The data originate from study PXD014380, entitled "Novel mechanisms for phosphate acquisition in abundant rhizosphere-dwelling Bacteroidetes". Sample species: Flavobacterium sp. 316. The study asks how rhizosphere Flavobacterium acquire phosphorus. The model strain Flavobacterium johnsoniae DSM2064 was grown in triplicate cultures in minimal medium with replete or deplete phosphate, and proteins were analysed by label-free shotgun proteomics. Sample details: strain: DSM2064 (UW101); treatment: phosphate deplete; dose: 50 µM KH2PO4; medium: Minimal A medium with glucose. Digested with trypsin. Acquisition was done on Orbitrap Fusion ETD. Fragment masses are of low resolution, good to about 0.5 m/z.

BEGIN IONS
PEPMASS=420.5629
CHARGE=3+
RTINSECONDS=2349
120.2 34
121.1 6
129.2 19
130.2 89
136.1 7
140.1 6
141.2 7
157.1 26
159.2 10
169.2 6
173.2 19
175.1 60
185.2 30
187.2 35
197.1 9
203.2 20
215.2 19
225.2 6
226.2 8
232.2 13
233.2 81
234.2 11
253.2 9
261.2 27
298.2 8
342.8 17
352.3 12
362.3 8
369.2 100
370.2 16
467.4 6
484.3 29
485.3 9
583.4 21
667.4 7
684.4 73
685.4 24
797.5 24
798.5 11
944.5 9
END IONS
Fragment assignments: 120.2 immonium F, 157.1 y1-18, 175.1 y1, 185.2 y3(2+) or b2-18, 203.2 b2, 215.2 y2-17, 232.2 y2, 298.2 b3-18, 342.8 y6(2+), 352.3 y3-17, 369.2 y3, 370.2 y3+i, 467.4 y4-17, 484.3 y4, 485.3 y4+i, 583.4 y5, 667.4 y6-17, 684.4 y6, 685.4 y6+i, 797.5 y7, 798.5 y7+i, 944.5 y8
Assignment: TTLFITVDHGR [99%]
Molecular formula: C56H90N16O17 | Calculated mass: 1258.6670 Da | Precursor error: -0.1 ppm | Bonds covered: 9 of 10 | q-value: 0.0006 | Precursor neutral mass: 1258.667 Da | Residues the ladder does not order: none